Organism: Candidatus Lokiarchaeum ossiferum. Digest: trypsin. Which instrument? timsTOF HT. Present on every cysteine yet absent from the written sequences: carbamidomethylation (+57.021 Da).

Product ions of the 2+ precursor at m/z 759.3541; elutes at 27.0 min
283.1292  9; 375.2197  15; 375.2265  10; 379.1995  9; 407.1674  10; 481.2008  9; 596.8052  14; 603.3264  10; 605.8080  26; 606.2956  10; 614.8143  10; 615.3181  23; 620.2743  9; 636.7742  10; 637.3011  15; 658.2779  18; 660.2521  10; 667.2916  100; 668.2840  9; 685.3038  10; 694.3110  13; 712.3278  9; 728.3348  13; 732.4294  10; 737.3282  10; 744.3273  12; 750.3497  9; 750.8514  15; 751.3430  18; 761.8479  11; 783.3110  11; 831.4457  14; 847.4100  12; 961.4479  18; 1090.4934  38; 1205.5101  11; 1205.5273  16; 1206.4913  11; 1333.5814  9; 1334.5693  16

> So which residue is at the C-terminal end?
Lysine (K).

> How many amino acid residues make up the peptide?
Peptide length = 13 residues.

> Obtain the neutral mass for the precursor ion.
1516.694 Da, the result of (m/z minus 1.00728) times 2.

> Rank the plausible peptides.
{"LAQDENEDDIEVK": 0.99}

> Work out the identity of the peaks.
667.2916 (y11²⁺); 1090.4934 (y9); 658.2779 (y11-H2O²⁺); 961.4479 (y8); 750.8514 (p-NH3²⁺); 847.4100 (y7); 783.3110 (b7-NH3); 1205.5101 (y10); 375.2265 (y3); 603.3264 (y5); 1333.5814 (y11); 750.3497 (p-H2O²⁺)